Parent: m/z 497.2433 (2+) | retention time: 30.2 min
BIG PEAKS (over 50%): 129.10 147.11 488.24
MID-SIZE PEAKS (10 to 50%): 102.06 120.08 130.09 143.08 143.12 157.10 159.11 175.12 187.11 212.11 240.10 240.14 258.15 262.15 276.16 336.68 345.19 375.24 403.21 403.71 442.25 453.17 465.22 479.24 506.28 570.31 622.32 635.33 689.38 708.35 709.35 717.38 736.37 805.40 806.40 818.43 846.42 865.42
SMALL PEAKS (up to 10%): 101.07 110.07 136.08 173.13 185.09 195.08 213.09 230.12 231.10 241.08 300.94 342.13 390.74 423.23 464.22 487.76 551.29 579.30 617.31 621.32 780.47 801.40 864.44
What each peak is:
y1 +R 175.12
y2 +S 262.15
y3 +L 375.24
y4 +M 506.28
y5 +E 635.33
y6 +T 736.37
y7 +E 865.42
y5-H2O 617.31
b2-H2O 240.10
b2-NH3 241.08
b3-NH3 342.13
a1 101.07
a2 230.12
parent-H2O++ 488.24
immonium E 102.06
ID: QETEMLSR
Match probability: 99%
Mods: none | Calculated mass: 992.4597 Da | Precursor mass error: +12.4 ppm | Share of listed intensity explained: 26% | Bond coverage: 7 of 7 | Source protein: Oligopeptidase F (pepF, A0AB35FY78) | Protein positions: 36-43 | Residues the ladder does not order: none

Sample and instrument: Conditions of this sample: material: bacterial cells; medium: meat simulation medium; time: exponential growth phase. The sample was digested using trypsin. MS2 spectra: HCD, acquired on Q Exactive HF-X.